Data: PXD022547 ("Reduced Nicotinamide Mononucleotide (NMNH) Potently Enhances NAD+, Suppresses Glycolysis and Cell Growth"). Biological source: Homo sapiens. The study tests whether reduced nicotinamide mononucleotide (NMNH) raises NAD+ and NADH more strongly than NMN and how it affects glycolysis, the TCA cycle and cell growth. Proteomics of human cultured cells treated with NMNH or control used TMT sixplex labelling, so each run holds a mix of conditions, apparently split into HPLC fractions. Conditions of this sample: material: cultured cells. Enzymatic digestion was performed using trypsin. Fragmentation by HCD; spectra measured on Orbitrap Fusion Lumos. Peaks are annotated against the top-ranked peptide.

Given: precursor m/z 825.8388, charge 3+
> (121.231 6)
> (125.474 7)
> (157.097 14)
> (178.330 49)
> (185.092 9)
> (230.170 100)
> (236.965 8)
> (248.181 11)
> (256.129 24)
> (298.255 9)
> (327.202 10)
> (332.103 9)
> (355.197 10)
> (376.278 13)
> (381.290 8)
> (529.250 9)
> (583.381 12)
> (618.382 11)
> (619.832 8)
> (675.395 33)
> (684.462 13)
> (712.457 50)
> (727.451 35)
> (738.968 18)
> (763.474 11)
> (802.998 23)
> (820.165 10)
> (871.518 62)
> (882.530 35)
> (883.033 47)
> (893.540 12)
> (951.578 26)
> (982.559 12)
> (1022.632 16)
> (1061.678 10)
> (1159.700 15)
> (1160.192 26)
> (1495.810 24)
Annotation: 376.278 y1; 618.382 y4; 675.395 y5; 871.518 y7; 727.451 y10^2+; 882.530 y14^2+; 185.092 b2; 256.129 b3; 355.197 b4; 712.457 b5; 951.578 b8; 1022.632 b9; 738.968 b11^2+; 802.998 b12^2+; 982.559 y8-17; 157.097 a2; 327.202 a4; 684.462 a5; 820.165 precursor-17^3+; 230.170 intact tag; 883.033 y14^2+ isotope
First choice: SPAVK[+229.1629]PAAAPK[+229.1629]QPVGGGQK[+229.1629] [99%]
PTMs: a TMT 6/10/11-plex tag on K5, a TMT 6/10/11-plex tag on K11 and a TMT 6/10/11-plex tag on K19
Chemical formula: C103[13C]12H194N27[15N]3O29
Calculated mass: 2474.4942 Da
Mass error: +0.2 ppm
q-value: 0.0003
From protein: Nucleolar and coiled-body phosphoprotein 1 (NOLC1, Q14978)
Position in protein: 397-415
Species: Homo sapiens
Measured neutral mass: 2474.495 Da